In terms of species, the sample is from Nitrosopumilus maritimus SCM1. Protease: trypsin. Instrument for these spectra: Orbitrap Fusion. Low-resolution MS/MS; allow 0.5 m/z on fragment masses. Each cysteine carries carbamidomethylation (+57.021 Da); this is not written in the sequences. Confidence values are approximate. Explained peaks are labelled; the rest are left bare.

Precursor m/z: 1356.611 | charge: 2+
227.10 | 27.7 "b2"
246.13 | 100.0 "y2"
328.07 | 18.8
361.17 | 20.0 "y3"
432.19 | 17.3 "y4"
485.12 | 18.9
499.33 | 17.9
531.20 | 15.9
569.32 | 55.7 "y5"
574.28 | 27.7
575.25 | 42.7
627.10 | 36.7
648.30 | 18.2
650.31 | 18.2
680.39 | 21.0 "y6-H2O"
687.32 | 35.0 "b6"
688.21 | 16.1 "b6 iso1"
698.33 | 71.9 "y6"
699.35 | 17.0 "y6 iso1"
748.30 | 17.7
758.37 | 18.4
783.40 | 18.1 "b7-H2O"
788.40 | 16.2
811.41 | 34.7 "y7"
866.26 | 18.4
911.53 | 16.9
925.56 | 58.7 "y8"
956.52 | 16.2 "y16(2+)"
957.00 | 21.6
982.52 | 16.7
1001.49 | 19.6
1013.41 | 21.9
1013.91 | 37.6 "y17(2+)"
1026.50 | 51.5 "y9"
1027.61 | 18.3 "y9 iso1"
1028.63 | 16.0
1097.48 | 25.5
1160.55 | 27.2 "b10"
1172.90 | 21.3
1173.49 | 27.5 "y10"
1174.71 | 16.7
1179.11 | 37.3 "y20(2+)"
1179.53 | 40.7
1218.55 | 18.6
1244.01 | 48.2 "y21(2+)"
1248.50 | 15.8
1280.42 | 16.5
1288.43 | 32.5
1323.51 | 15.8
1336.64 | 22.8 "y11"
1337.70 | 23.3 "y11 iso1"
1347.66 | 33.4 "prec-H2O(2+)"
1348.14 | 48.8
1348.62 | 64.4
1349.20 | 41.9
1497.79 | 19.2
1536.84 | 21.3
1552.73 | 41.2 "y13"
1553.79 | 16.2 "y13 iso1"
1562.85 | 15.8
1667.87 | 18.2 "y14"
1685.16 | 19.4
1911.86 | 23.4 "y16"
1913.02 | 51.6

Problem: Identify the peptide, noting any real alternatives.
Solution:
  ILETDDNPFDSEYFTNIEHADAR (prob. 99%)

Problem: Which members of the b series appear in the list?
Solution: b2, b6 and b10.